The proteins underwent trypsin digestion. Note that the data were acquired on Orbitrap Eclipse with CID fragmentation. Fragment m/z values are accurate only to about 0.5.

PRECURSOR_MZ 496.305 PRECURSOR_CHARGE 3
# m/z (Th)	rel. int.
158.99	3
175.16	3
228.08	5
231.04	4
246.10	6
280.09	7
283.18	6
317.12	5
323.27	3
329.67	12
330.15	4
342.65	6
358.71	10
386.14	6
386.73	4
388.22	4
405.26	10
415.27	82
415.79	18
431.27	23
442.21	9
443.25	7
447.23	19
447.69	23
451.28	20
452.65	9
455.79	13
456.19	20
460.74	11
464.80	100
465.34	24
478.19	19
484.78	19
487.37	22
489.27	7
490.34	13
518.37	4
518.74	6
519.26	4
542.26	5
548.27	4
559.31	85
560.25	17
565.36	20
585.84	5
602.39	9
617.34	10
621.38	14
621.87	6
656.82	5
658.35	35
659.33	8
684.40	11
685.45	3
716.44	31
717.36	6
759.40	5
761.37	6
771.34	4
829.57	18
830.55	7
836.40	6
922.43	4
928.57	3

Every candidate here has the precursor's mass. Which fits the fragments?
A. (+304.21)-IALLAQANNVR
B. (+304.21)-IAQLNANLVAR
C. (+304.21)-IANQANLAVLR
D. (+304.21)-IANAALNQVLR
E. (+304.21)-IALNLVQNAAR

Answer: E

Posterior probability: 0.99
Ion assignments: 464.80 = b6^2; 559.31 = y5; 415.27 = b5^2; 658.35 = y6; 716.44 = b4; 431.27 = y4; 829.57 = b5; 560.25 = y5 iso1; 621.38 = b9^2; 455.79 = b6-H2O^2; 490.34 = parent-H2O^3; 329.67 = y6^2; 358.71 = b4^2; 602.39 = b3; 659.33 = y6 iso1; 830.55 = b5 iso1; 489.27 = b2; 280.09 = y5^2; 717.36 = b4 iso1; 386.14 = y7^2; 246.10 = y2; 585.84 = b8^2; 317.12 = y3; 542.26 = y5-NH3; 928.57 = b6; 175.16 = y1